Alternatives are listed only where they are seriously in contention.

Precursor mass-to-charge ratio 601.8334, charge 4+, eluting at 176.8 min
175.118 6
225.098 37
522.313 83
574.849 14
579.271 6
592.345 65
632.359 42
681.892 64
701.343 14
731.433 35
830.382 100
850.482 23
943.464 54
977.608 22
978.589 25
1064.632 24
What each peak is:
m/z 175.118: y1
m/z 522.313: y4
m/z 574.849: y10++
m/z 632.359: y11++
m/z 681.892: y12++
m/z 701.343: b6
m/z 731.433: y13++
m/z 830.382: b7
m/z 850.482: y7
m/z 943.464: b8
m/z 978.589: y8
What it could be: {"MRNALDEIVVDGIKTNIPLHR": "very strong, 99%"}
Share of listed intensity explained: 75%; From protein: Biotin carboxylase (accC, Q88QD6); Location: 405-425; Measured neutral mass: 2403.304 Da

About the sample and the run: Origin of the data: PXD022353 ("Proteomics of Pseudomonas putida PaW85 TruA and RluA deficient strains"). In terms of species, the sample is from Pseudomonas putida KT2440. Conditions of this sample: strain: PaW85 (KT2440 isogenic); material: whole cells; genotype: rluA deletion; medium: M9 glucose + casamino acids; time: mid-log phase. Digestion enzyme: trypsin. Acquisition instrument: LTQ Orbitrap XL.